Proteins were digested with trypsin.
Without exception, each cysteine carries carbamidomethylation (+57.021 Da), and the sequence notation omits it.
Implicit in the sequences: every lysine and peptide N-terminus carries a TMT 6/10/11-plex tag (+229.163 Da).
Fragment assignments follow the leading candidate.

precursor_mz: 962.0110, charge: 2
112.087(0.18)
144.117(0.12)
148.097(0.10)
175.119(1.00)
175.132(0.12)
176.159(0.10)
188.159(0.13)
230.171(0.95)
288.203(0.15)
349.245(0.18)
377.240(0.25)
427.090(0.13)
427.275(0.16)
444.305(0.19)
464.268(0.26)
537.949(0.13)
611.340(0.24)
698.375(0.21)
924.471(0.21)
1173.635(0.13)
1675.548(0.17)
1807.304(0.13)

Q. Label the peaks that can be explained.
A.
| m/z | ion |
|---|---|
| 175.119 | y_1 +R |
| 444.305 | y_3 +IR |
| 377.240 | b_1 +F |
| 464.268 | b_2 +S |
| 611.340 | b_3 +F |
| 698.375 | b_4 +S |
| 924.471 | b_6 +PE |
| 427.275 | y_3-NH3 |
| 349.245 | a_1 |
| 112.087 | immonium R-NH3 |
| 230.171 | cleaved tag |

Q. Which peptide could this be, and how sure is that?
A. FSFSPEPTLEDIRR
ID confidence: very high

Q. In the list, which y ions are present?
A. y1 and y3.

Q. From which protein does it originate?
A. dCTP pyrophosphatase 1 (DCTPP1, Q9H773), residues 23 to 36.

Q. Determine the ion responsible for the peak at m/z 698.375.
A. m/z 698.375 = b_4; the first 4 residues (FSFS), charge 1+.

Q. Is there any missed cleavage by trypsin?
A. The count is 1, after R13.